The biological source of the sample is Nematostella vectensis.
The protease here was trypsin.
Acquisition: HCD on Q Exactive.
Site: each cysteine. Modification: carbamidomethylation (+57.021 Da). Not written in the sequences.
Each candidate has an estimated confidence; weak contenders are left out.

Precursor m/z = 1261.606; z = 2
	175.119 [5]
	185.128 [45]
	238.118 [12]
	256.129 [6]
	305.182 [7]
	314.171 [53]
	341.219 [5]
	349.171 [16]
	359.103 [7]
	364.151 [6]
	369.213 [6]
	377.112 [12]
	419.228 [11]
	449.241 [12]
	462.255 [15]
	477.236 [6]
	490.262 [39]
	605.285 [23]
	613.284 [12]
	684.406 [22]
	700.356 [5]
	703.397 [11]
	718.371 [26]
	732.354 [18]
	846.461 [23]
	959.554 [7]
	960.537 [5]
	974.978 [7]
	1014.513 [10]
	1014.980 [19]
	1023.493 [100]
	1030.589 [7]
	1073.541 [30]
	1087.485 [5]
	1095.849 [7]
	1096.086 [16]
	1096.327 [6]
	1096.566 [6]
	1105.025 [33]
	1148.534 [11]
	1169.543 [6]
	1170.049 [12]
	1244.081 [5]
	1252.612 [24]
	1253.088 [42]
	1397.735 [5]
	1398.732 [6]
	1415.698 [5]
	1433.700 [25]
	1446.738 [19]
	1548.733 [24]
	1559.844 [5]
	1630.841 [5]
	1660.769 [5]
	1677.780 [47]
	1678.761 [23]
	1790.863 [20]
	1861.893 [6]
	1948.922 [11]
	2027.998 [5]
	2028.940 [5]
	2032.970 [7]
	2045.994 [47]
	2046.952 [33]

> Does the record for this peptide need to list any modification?
No, none to report.

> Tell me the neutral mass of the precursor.
It comes to 2521.197 Da, via (m/z − 1.00728) × 2.

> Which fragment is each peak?
y3 +SAK = 305.182 | y4 +N = 419.228 | y5 +A = 490.262 | y6 +D = 605.285 | y7 +L = 718.371 | y8 +K = 846.461 | y9 +L = 959.554 | y10 +A = 1030.589 | y13 +CNE = 1433.700 | y14 +D = 1548.733 | y15 +E = 1677.780 | y16 +I = 1790.863 | y17 +A = 1861.893 | y18 +S = 1948.922 | y18++ = 974.978 | y19 +P = 2045.994 | y19++ = 1023.493 | y20++ +Y = 1105.025 | y21++ +E = 1169.543 | b2 +LA = 185.128 | b3 +E = 314.171 | b4 +Y = 477.236 | b7 +PSA = 732.354 | b18 = 2032.970 | y7-H2O = 700.356 | y13-H2O = 1415.698 | y15-NH3 = 1660.769 | y19-H2O = 2027.998 | y19-NH3 = 2028.940 | y19-NH3++ = 1014.980 | a4 = 449.241 | p-H2O++ = 1252.612 | p-NH3++ = 1253.088 | internal-PSA-H2O = 238.118 | internal-PSA = 256.129 | internal-AEY = 364.151 | internal-PSAI = 369.213 | internal-PSAIED = 613.284 | y21++ isotope = 1170.049

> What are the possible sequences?
LAEYPSAIEDCNEALKLDANSAK
Assignment confidence: very high, 99%
Other candidates: none

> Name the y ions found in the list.
y3, y4, y5, y6, y7, y8, y9, y10, y13, y14, y15, y16, y17, y18, y19, y20 and y21.

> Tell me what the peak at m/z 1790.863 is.
m/z 1790.863, ion y16, the last 16 residues (IEDCNEALKLDANSAK), charge 1+.